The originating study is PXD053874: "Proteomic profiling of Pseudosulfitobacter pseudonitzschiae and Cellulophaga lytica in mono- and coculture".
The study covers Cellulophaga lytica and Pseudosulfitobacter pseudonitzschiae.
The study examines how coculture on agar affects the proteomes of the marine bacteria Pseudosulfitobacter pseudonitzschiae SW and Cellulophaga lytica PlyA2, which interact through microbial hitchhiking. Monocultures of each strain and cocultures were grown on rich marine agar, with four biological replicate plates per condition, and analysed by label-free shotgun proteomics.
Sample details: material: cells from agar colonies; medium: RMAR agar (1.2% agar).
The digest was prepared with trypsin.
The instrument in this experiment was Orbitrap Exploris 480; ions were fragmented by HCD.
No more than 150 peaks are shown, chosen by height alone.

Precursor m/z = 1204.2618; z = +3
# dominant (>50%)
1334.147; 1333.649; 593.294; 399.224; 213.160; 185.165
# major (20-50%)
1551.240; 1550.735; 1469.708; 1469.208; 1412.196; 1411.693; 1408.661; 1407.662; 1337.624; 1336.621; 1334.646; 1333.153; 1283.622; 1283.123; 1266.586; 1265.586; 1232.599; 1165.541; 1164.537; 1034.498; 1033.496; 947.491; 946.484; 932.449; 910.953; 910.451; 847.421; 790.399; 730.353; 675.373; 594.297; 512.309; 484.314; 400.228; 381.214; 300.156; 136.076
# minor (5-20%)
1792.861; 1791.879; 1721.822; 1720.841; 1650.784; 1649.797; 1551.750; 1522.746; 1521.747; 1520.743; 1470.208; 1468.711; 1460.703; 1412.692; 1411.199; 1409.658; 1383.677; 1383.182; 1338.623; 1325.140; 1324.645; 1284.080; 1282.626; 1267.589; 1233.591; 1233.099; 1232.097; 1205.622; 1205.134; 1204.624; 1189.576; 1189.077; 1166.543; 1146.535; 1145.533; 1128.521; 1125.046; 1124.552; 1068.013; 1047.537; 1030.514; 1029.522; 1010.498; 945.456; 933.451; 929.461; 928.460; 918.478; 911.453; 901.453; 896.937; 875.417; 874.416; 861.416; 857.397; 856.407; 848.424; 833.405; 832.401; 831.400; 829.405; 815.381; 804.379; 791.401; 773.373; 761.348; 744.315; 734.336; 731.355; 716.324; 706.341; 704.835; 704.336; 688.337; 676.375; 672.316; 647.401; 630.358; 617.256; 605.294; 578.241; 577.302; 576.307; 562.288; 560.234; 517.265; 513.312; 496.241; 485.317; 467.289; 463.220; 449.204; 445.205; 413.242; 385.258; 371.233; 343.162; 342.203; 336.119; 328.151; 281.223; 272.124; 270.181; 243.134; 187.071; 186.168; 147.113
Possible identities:
#1 VIEGLYDGVTTSELDNLAAEIAATMTTTHPDYAK (99%)
Modified residues: none; Molecular formula: C157H248N38O57S; Mass error: +6.6 ppm; Share of listed intensity explained: 60%; Backbone bonds with an ion: 24 of 33; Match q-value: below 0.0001; Protein match: Ribonucleoside-diphosphate reductase (Celly_1670, F0RAT8); Position in protein: 42-75
Ions assigned: 593.294 y(5), 399.224 b(4), 185.165 a(2), 213.160 b(2), 1407.662 y(13), 512.309 b(5), 484.314 a(5), 1408.661 y(13) 13C, 300.156 internal IEG, 1265.586 y(11), 946.484 b(9), 1336.621 y(12), 1033.496 y(9), 594.297 y(5) 13C, 1337.624 y(12) 13C, 1266.586 y(11) 13C, 730.353 y(6), 1164.537 y(10), 381.214 y(3), 1232.599 y(23)^2+ 13C, 1283.123 y(24)^2+ 13C, 1034.498 y(9) 13C, 932.449 y(8), 790.399 b(7), 847.421 b(8), 1283.622 y(24)^2+ 13C2, 675.373 b(6), 1165.541 y(10) 13C, 136.076 Imm-Y, 400.228 b(4) 13C, 947.491 b(9) 13C, 831.400 y(7), 342.203 b(3), 1233.099 y(23)^2+ 13C2, 1521.747 y(14) 13C, 1520.743 y(14), 1409.658 y(13) 13C2, 413.242 internal IEGL, 485.317 a(5) 13C, 731.355 y(6) 13C, 513.312 b(5) 13C, 1338.623 y(12) 13C2, 933.451 y(8) 13C, 463.220 internal EGLY, 1267.589 y(11) 13C2, 704.336 y(13)^2+, 1282.626 y(24)^2+, 848.424 b(8) 13C, 1649.797 y(15), 187.071 internal EG, 1232.097 y(23)^2+, 272.124 internal DGV, 243.134 internal IE, 791.401 b(7) 13C, 343.162 internal LDN, 832.401 y(7) 13C, 449.204 internal GLYD, 186.168 a(2) 13C, 676.375 b(6) 13C, 704.835 y(13)^2+ 13C, 1047.537 b(10), 1522.746 y(14) 13C2, 829.405 b(8)-H2O, 336.119 internal YDG, 1029.522 b(10)-H2O, 1233.591 y(23)^2+ 13C3, 1166.543 y(10) 13C2, 147.113 y(1), 496.241 y(4)